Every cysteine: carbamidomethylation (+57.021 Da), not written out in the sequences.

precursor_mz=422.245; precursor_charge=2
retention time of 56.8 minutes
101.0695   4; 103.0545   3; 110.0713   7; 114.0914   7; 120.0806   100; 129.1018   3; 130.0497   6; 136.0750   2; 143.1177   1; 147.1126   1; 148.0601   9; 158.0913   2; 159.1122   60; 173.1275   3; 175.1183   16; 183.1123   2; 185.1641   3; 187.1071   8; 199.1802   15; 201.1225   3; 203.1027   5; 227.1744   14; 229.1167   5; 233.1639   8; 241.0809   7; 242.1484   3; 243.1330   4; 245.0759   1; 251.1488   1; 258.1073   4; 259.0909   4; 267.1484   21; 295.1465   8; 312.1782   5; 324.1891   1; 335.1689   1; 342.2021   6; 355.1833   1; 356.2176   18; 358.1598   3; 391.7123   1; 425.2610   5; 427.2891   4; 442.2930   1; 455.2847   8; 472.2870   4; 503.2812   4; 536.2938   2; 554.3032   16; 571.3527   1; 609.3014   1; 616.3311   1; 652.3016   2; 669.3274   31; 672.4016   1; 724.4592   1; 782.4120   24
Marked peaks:
148.06  y1
227.17  b2
356.22  b3
455.28  b4
130.05  y1-H2O
258.11  y2-H2O
259.09  y2-NH3
199.18  a2
427.29  a4
101.07  Q immonium
Interpretation: IIEVLQE
Confidence: good
Next best: -
Calculated monoisotopic mass: 842.4749 Da; Cleavages seen: 4 of 6; From protein: UDP-N-acetylglucosamine 2-epimerase (HMPREF9195_00269, A0AA87NU67); Protein positions: 351-357; Precursor neutral mass: 842.475 Da; Residues the ladder does not order: L5-Q6
Apparently also in the isolation window: SVFFIDEIHR (3+, m/z 421.56): y1 175.12, b2 187.11, y2 312.18, y3 425.26, y4 554.30, y5 669.33, y6 782.41

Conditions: Recorded for this sample: material: cell pellet. Proteins were digested with trypsin. The instrument in this experiment was Q Exactive.